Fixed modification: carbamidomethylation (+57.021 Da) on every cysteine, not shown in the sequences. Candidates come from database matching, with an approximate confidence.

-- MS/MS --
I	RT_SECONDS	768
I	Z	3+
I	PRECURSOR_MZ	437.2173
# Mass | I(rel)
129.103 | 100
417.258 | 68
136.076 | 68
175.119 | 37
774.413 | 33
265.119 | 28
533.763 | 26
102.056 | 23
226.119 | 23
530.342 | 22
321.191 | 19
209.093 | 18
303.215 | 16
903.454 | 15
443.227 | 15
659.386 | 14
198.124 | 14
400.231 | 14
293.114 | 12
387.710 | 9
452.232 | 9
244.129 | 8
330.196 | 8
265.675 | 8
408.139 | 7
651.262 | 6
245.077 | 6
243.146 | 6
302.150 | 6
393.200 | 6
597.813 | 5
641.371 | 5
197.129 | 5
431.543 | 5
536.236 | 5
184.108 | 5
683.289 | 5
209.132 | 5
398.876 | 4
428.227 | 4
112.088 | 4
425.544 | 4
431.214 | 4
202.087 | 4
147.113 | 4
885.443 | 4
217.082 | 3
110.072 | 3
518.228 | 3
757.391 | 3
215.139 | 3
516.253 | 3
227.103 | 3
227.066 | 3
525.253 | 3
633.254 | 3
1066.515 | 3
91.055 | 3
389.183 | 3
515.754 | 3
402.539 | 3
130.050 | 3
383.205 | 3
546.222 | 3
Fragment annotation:
- 175.12: y1 +R
- 303.22: y2 +K
- 417.26: y3 +N
- 209.13: y3++
- 530.34: y4 +I
- 265.68: y4++
- 659.39: y5 +E
- 330.20: y5++
- 774.41: y6 +D
- 387.71: y6++
- 903.45: y7 +E
- 452.23: y7++
- 1066.52: y8 +Y
- 533.76: y8++
- 597.81: y9++ +K
- 398.88: y9+++
- 244.13: b2 +(+27.99)-SK
- 536.24: b4 +YE
- 651.26: b5 +D
- 400.23: y3-NH3
- 641.37: y5-H2O
- 321.19: y5-H2O++
- 757.39: y6-NH3
- 885.44: y7-H2O
- 443.23: y7-H2O++
- 525.25: y8-NH3++
- 226.12: b2-H2O
- 227.10: b2-NH3
- 389.18: b3-H2O
- 518.23: b4-H2O
- 633.25: b5-H2O
- 431.21: p-H2O+++
- 431.54: p-NH3+++
- 217.08: internal ED-CO
- 227.07: internal ED-H2O
- 243.15: internal NK
- 245.08: internal ED
- 265.12: internal YE-CO
- 293.11: internal YE
- 408.14: internal YED
- 102.06: imm(E)
- 112.09: imm(R-NH3)
- 136.08: imm(Y)
Best hit: (+27.99)-SKYEDEINKR
Probability: 0.90
Modifications: formylation on the N-terminus | Molecular formula: C55H88N16O21 | Monoisotopic mass: 1308.6310 Da | Error: -0.7 ppm | Intensity explained: 74% | Bonds covered: 9 of 9 | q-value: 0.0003 | Measured neutral mass: 1308.630 Da | Order not fixed by the main ion series: none

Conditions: The digest was prepared with trypsin. The instrument was Q Exactive HF, and the fragmentation method was HCD.